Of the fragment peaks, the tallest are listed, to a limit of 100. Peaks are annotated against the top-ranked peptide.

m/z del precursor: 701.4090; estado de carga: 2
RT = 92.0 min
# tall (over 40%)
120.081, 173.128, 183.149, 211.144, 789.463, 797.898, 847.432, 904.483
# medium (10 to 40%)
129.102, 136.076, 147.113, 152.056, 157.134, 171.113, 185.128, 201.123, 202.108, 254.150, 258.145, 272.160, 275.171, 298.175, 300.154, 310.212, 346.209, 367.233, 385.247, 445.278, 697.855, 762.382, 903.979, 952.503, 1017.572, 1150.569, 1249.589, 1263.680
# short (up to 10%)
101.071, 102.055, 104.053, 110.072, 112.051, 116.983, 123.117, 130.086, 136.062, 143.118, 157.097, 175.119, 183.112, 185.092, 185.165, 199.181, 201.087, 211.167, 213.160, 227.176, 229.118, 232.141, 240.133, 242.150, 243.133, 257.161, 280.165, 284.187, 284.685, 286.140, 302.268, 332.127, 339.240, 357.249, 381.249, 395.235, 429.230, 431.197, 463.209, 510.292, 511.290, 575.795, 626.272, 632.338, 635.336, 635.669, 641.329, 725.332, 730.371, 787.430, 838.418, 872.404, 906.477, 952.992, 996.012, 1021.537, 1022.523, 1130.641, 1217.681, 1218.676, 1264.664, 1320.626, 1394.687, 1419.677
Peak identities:
  175.12 y1 +R
  232.14 y2 +G
  789.46 y7
  395.24 y7++
  904.48 y8 +D
  1017.57 y9 +I
  1217.68 y11 +SL
  185.13 b2 +LA
  272.16 b3 +S
  385.25 b4 +L
  254.15 b3-H2O
  367.23 b4-H2O
  157.13 a2
  357.25 a4
  280.17 int PSL-H2O
  298.18 int PSL
  120.08 imm(F)
  1218.68 y11 13C
Top candidate: LASLIDPSLFIGR (very high)
Chemical formula: C65H108N16O18
Theoretical neutral mass: 1400.8028 Da
Error: +0.5 ppm
Taxon: Ectocarpus siliculosus
Observed mass: 1400.803 Da
Order taken from the database: L1-A2, P7-I11

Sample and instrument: The origin of the sample is Ectocarpus siliculosus. The protein sample was treated with trypsin for digestion. The instrument in this experiment was Q Exactive HF-X; ions were fragmented by HCD.